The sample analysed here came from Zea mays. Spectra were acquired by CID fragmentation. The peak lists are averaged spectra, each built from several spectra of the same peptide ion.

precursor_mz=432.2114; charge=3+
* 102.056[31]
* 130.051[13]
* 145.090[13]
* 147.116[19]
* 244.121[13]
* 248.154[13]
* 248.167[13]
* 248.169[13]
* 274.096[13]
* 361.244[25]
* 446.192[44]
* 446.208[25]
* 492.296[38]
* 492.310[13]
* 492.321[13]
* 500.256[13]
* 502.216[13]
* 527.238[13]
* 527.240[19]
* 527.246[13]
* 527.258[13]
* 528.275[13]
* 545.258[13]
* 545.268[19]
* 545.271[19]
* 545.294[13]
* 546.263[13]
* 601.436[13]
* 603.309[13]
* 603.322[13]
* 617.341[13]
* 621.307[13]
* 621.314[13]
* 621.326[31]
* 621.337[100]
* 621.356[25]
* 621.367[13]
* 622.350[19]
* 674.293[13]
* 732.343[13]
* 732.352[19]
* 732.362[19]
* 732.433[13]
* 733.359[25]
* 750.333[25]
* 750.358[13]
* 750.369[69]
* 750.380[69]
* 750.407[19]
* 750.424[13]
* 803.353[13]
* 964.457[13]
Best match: TAASDVEEMITK
Assignment confidence: confident, 99%
Mods: none; Elemental formula: C53H91N13O22S; Calculated monoisotopic mass: 1293.6122 Da; Intensity explained: 38%; Backbone bonds with an ion: 9 of 11; Source protein: Small ribosomal subunit protein uS15 (RPS13, Q05761); Stretches of unproven order: T1-A3
Annotation: 102.056 = imm. E; 147.116 = y1; 244.121 = b3; 248.154 = y2; 361.244 = y3; 446.192 = b5; 492.296 = y4; 527.246 = b6-H2O; 545.258 = b6; 603.322 = y5-H2O; 621.326 = y5; 674.293 = b7; 732.362 = y6-H2O; 733.359 = y6-NH3; 750.369 = y6; 803.353 = b8; 964.457 = y8